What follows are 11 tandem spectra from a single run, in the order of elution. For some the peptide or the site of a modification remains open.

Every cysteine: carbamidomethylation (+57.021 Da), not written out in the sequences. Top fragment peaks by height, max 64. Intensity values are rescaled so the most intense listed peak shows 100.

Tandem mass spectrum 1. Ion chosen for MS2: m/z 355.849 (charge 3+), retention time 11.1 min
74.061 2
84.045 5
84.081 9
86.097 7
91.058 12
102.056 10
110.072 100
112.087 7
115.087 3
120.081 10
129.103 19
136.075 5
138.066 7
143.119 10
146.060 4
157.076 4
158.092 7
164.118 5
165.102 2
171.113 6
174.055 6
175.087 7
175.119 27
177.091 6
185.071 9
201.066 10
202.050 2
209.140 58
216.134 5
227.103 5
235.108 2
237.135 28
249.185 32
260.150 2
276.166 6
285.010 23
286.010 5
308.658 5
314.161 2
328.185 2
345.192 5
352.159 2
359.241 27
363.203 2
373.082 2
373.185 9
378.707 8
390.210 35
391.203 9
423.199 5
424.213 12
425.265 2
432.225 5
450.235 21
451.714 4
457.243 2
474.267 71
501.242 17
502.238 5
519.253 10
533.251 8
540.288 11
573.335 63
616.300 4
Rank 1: SKFSPENTR
Match probability: 0.99
Peak assignments: y3 = 390.210, y1 = 175.119, b4 = 450.235, y4-H2O = 501.242, immonium E = 102.056, y4 = 519.253, immonium F = 120.081, immonium K-NH3 = 84.081, y3-NH3 = 373.185, y1-NH3 = 158.092, immonium R-NH3 = 112.087, y2 = 276.166, b4-H2O = 432.225, b2 = 216.134, b3-H2O = 345.192, immonium E-H2O = 84.045, y5++ = 308.658, y5 = 616.300, b3 = 363.203, immonium T = 74.061

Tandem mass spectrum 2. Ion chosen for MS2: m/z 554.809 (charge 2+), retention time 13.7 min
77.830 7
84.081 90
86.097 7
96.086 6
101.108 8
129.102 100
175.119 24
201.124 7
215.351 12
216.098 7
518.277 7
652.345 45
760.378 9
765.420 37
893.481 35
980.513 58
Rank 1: KSQLVYQSR
Match probability: 0.99
Peak assignments: immonium K-NH3 = 84.081, y8 = 980.513, y5 = 652.345, y6 = 765.420, y7 = 893.481, y1 = 175.119, a1 = 101.108, immonium L/I = 86.097, SQ internal = 216.098

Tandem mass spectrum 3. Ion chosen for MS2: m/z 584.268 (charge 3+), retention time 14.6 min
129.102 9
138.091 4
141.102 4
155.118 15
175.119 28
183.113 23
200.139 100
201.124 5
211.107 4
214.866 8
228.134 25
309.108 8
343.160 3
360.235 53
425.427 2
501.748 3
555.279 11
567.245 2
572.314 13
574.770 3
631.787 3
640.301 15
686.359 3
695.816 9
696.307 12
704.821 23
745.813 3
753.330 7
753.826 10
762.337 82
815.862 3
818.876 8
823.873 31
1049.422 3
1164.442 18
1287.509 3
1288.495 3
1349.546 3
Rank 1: NLDENYCRNPDGKR
Match probability: 0.99
Peak assignments: a2 = 200.139, y12++ = 762.337, y3 = 360.235, y1 = 175.119, b2 = 228.134, y11++ = 704.821, y10++ = 640.301, y5 = 572.314, y11-NH3++ = 696.307, y12-NH3++ = 753.826, y11-H2O++ = 695.816, y13++ = 818.876, y12-H2O++ = 753.330, b2-NH3 = 211.107, y9-NH3++ = 574.770, y6 = 686.359, y8++ = 501.748, b3 = 343.160, y10-NH3++ = 631.787

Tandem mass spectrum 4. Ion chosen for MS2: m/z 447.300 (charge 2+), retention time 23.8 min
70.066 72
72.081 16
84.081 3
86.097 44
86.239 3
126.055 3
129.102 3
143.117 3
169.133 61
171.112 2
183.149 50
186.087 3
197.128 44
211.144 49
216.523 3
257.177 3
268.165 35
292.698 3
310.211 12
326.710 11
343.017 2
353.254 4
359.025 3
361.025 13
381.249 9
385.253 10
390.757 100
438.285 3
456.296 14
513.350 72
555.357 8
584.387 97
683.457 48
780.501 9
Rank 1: LPVAPLRK
Match probability: 0.99
Peak assignments: y7++ = 390.757, y5 = 584.387, immonium P = 70.066, y4 = 513.350, PV-CO internal = 169.133, a2 = 183.149, b2 = 211.144, y6 = 683.457, immonium L/I = 86.097, PV internal = 197.128, PVA internal = 268.165, immonium V = 72.081, b3 = 310.211, y7 = 780.501, b4 = 381.249, a4 = 353.254, y4++ = 257.177, VA-CO internal = 143.117, y5++ = 292.698, y1-H2O = 129.102, immonium K-NH3 = 84.081, VA internal = 171.112

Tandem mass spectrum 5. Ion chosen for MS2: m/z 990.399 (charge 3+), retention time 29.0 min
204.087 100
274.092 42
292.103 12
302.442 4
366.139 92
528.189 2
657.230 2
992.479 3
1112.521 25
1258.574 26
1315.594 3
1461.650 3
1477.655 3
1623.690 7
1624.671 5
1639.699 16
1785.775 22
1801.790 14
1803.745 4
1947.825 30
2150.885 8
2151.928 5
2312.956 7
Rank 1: unknown

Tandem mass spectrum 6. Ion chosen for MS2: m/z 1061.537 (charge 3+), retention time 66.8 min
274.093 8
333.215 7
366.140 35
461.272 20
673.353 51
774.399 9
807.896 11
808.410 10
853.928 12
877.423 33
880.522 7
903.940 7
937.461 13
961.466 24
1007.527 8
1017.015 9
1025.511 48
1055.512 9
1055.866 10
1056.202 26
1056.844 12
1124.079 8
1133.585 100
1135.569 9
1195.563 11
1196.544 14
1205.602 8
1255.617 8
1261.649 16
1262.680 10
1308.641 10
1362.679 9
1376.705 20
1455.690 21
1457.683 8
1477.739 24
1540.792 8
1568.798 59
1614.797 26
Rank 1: RMPITYDNGFLFIHTDKPVYTPDQSVK
Match probability: 0.99
Peak assignments: y10 = 1133.585, b13 = 1568.798, y6 = 673.353, b17++ = 1025.511, b7 = 877.423, y14 = 1614.797, p-NH3+++ iso1 = 1056.202, y13 = 1477.739, b16++ = 961.466, b12 = 1455.690, y12 = 1376.705, y4 = 461.272, y8 = 937.461, b10 = 1195.563, y14++ = 807.896, p-NH3+++ = 1055.866, b11 = 1308.641, b17-NH3++ = 1017.015, y7 = 774.399, b21++ = 1255.617, a13 = 1540.792, b15++ = 903.940, y3 = 333.215

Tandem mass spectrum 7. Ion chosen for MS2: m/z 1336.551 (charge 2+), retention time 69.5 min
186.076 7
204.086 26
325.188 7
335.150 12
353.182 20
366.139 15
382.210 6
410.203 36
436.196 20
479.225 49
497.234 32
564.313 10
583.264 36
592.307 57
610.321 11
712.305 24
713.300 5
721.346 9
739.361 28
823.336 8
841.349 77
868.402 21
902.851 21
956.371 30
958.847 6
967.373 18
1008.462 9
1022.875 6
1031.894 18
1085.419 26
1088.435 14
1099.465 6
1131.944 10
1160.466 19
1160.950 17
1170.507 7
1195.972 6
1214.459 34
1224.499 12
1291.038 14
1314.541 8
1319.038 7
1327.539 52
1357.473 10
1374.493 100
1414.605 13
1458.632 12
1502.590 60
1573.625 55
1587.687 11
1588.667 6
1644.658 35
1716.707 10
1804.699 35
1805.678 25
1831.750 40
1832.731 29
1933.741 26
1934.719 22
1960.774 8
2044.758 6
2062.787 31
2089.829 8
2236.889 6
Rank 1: (pyro)-QLGAGSIEECAAKCEEDEEFTCR
Match probability: 0.99
Peak assignments: y10 = 1374.493, y6 = 841.349, y11 = 1502.590, b7-H2O = 592.307, y12 = 1573.625, p-H2O++ = 1327.539, b6-H2O = 479.225, b17 = 1831.750, b5 = 410.203, y4 = 583.264, y13 = 1644.658, y14 = 1804.699, y9 = 1214.459, b6 = 497.234, y16 = 2062.787, y7 = 956.371, b8 = 739.361, y15 = 1933.741, y8 = 1085.419, y5 = 712.305, y14++ = 902.851, b9 = 868.402, b4 = 353.182, y3 = 436.196, y19++ = 1160.466, y16++ = 1031.894, y15++ = 967.373, b21-NH3++ = 1160.950, y17++ = 1088.435, y2 = 335.150, y21++ = 1224.499, b14 = 1458.632, b7 = 610.321, b15 = 1587.687, b16 = 1716.707, y10-NH3 = 1357.473, y18++ = 1131.944, b8-H2O = 721.346, b19 = 2089.829, y6-H2O = 823.336, b18 = 1960.774, b12 = 1170.507, a4 = 325.188, y20++ = 1195.972, b11 = 1099.465, a5 = 382.210, y16-H2O++ = 1022.875, y16-H2O = 2044.758, y15-NH3++ = 958.847, b20 = 2236.889

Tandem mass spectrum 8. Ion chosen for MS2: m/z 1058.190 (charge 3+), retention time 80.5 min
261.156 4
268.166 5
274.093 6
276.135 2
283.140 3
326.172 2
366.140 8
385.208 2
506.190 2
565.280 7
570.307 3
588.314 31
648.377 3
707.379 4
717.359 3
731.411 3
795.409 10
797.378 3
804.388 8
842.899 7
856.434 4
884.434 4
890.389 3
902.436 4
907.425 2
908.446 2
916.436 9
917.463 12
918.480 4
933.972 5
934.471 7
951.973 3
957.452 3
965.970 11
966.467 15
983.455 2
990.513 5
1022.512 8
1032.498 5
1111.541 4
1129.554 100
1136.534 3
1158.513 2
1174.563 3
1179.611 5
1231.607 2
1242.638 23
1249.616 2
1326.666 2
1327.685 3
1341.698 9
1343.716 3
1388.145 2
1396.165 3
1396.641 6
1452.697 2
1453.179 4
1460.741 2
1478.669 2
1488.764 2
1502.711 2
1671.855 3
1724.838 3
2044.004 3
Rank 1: KKEVYM(ox)PSSIFQDDFVIPDISEPGTWK
Match probability: 0.99
Peak assignments: y10 = 1129.554, y5 = 588.314, y11 = 1242.638, b16++ iso1 = 966.467, y8 = 917.463, b16++ = 965.970, b6 = 795.409, b15++ = 916.436, y12 = 1341.698, b17++ = 1022.512, y7 = 804.388, b14++ = 842.899, y10++ = 565.280, b10 = 1179.611, y9 = 1032.498, y10-H2O = 1111.541, b5 = 648.377, y5-H2O = 570.307, b6-CH4SO = 731.411, y6 = 717.359, b16-NH3++ = 957.452, b17 = 2044.004, IPD internal = 326.172, b11 = 1326.666, y13 = 1488.764, b15-H2O++ = 907.425, FQ internal = 276.135, PSSI internal = 385.208, FQDD internal = 506.190

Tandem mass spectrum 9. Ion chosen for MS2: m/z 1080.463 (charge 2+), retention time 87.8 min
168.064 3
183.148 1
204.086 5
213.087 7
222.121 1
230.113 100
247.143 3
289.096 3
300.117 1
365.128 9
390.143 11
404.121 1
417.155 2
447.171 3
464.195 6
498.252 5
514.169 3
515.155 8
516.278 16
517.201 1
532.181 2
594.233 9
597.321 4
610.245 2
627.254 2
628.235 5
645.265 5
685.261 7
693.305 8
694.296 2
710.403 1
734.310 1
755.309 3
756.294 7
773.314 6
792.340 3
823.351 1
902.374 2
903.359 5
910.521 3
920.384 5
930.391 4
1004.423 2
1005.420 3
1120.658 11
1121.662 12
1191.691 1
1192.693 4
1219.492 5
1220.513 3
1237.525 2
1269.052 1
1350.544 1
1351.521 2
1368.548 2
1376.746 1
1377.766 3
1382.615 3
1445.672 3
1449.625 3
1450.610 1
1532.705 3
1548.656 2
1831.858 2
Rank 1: QCQDLGAFTESMVVFGCPN
Match probability: 0.99
Peak assignments: y2 = 230.113, y3 = 390.143, FGC internal = 365.128, y5 = 594.233, y6 = 693.305, b4-NH3 = 515.155, b7-NH3 = 756.294, b6-NH3 = 685.261, y2-NH3 = 213.087, VFGC internal = 464.195, b7 = 773.314, b5-NH3 = 628.235, b5 = 645.265, b8 = 920.384, b11-H2O = 1219.492, b8-NH3 = 903.359, VF internal = 247.143, b13-H2O = 1449.625, y4 = 447.171, b2 = 289.096, b4-H2O = 514.169, b7-H2O = 755.309, b12-NH3 = 1351.521, b12 = 1368.548, b11 = 1237.525, b8-H2O = 902.374, b4 = 532.181, b9-NH3 = 1004.423, b5-H2O = 627.254, b3 = 417.155, b12-H2O = 1350.544, CQD internal = 404.121, b13-NH3 = 1450.610

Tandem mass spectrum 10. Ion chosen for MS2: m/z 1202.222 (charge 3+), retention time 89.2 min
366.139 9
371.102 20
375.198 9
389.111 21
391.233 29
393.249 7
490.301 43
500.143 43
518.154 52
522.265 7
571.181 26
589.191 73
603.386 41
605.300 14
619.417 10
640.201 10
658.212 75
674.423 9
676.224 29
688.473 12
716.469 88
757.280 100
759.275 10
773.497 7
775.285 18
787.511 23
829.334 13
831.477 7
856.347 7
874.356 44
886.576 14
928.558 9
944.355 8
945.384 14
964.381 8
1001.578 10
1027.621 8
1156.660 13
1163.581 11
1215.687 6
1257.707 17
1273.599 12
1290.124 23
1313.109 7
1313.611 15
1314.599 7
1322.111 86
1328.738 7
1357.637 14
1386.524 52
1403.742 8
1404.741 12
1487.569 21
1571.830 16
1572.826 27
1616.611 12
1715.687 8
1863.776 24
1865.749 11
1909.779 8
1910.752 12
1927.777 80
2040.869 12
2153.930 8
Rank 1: CSGTEASVVAPPPVVLLPDVETPSEEDCM(ox)FGNGK
Match probability: 0.90
Peak assignments: y24++ = 1322.111, y17 = 1927.777, y12 = 1386.524, PPPVV internal = 490.301, PPPVVL internal = 603.386, PPPV internal = 391.233, y17-CH4SO = 1863.776, y24-CH4SO++ = 1290.124, y13 = 1487.569, y24-NH3++ = 1313.611, y25++ = 1357.637, y6-CH4SO = 605.300, y7 = 829.334, y23++ = 1273.599, y14 = 1616.611, y18 = 2040.869, y17-NH3 = 1910.752, PPVVLL internal = 619.417, y4 = 375.198, y15 = 1715.687, y8 = 944.355, y19 = 2153.930, y17++ = 964.381, y17-H2O = 1909.779, y24-H2O++ = 1313.109, PPVV internal = 393.249, y5 = 522.265

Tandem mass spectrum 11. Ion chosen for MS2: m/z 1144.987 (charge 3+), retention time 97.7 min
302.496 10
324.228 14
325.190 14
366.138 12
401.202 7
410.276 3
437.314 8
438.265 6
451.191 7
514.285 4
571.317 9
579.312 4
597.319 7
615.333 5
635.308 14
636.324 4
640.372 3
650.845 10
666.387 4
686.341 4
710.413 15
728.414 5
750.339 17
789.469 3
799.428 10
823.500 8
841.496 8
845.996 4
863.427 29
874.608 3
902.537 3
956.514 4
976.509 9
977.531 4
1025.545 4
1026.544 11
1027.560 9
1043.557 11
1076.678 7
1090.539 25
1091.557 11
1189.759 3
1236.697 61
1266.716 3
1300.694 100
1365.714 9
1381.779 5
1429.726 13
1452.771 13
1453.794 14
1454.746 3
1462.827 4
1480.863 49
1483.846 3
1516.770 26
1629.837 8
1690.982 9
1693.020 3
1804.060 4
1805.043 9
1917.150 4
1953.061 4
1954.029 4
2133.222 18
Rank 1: TLADLTLLDSPIKVPLLLSEPINIIDALEM(ox)R
Match probability: 0.90
Peak assignments: y11 = 1300.694, b14 = 1480.863, y7 = 863.427, y13 = 1516.770, y9 = 1090.539, b20 = 2133.222, y6 = 750.339, b7-H2O = 710.413, PLL internal = 324.228, y5 = 635.308, y12 = 1429.726, y9-CH4SO = 1026.544, b10 = 1043.557, y7-CH4SO = 799.428, y11++ = 650.845, y5-CH4SO = 571.317, y8 = 976.509, b16 = 1690.982, b8 = 841.496, b8-H2O = 823.500, y14 = 1629.837, b4 = 401.202, b6-H2O = 597.319, y3 = 451.191, PINI internal = 438.265, b7 = 728.414, b6 = 615.333, b13 = 1381.779, y17 = 1953.061, b18 = 1917.150, b9 = 956.514, b5 = 514.285, b16++ = 845.996, y6-CH4SO = 686.341, b17 = 1804.060, b10-H2O = 1025.545, b14-H2O = 1462.827, b15++ = 789.469, b17++ = 902.537

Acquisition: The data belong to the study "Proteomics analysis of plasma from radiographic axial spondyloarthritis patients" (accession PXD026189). The sample under study is from Homo sapiens. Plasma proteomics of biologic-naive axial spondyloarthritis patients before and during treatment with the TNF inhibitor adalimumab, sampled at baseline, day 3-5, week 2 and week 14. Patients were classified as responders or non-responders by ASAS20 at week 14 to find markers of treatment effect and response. Plasma depleted of six abundant proteins (Hu6 affinity cartridge), short SDS-PAGE migration, single band excised, trypsin digestion, label-free LC-MS/MS on Q Exactive HF. Experimental condition: material: depleted plasma; treatment: adalimumab; clinical group: axial spondyloarthritis, responder. The sample was digested using trypsin. MS/MS acquired on Q Exactive HF.